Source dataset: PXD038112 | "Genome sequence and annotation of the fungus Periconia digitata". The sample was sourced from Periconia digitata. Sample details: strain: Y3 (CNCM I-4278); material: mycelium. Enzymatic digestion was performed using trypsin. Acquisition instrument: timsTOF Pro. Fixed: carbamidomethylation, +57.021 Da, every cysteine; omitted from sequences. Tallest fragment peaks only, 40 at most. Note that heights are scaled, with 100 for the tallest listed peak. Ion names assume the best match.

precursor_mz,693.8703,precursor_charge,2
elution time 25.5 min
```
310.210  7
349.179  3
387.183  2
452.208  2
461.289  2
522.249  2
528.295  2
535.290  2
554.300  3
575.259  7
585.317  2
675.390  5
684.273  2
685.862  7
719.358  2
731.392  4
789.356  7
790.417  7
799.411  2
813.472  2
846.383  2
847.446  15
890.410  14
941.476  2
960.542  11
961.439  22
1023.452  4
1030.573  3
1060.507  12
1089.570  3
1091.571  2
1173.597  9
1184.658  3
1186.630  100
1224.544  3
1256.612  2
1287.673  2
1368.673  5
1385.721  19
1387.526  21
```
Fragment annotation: y6 = 675.39, y7 +D = 790.42, y8 +G = 847.45, y9 +L = 960.54, y10 +E = 1089.57, y11 +P = 1186.63, y12 +T = 1287.67, internal LGDT = 387.18
Interpretation: VTPELGDTLVSQK, 99%
Elemental formula: C60H103N15O22; Precursor error: -10.2 ppm; Share of listed intensity explained: 45%; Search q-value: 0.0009; Protein's organism: Periconia digitata; Neutral mass: 1385.726 Da; Order taken from the database: T8-K13